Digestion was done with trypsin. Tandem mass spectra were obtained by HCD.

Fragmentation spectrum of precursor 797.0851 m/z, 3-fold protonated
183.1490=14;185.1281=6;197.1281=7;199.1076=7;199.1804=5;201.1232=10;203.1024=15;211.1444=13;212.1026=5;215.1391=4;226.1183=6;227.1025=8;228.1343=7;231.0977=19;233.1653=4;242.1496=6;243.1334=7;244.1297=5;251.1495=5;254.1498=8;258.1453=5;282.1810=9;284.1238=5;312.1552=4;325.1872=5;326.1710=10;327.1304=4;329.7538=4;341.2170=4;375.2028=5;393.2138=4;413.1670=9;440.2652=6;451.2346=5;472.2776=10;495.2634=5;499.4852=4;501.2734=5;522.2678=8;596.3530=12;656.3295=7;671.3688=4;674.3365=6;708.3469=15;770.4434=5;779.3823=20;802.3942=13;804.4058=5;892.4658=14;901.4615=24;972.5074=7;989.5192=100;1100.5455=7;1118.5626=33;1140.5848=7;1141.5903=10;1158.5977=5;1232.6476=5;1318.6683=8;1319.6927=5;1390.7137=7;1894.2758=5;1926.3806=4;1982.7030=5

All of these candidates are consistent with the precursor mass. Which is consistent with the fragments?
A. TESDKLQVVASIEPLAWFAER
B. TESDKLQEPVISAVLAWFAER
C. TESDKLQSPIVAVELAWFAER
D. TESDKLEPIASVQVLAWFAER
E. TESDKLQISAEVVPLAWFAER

It is A, TESDKLQVVASIEPLAWFAER. Matches (b and y ions) = 15 for A, 8 for B, 8 for C, 7 for D and 10 for E.

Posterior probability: 99%
Interpreted peaks:
y3+ +AER: 375.2028
y4+ +F: 522.2678
y5+ +W: 708.3469
y6+ +A: 779.3823
y7+ +L: 892.4658
y8+ +P: 989.5192
y8++: 495.2634
y9+ +E: 1118.5626
y11+ +SI: 1318.6683
b2+ +TE: 231.0977
b6+: 674.3365
b7+ +Q: 802.3942
b8+ +V: 901.4615
b8++: 451.2346
b11+ +VAS: 1158.5977
y9-H2O+: 1100.5455
b6-H2O+: 656.3295
b11-H2O+: 1140.5848
a2+: 203.1024
internal PL-CO: 183.1490
internal LA: 185.1281
internal EP-CO: 199.1076
internal SI: 201.1232
internal PL: 211.1444
internal IE-CO: 215.1391
internal EP: 227.1025
internal QV: 228.1343
internal LQ: 242.1496
internal IE: 243.1334
internal DK: 244.1297
internal VAS: 258.1453
internal PLA: 282.1810
internal LQV: 341.2170
b11-H2O+ isotope: 1141.5903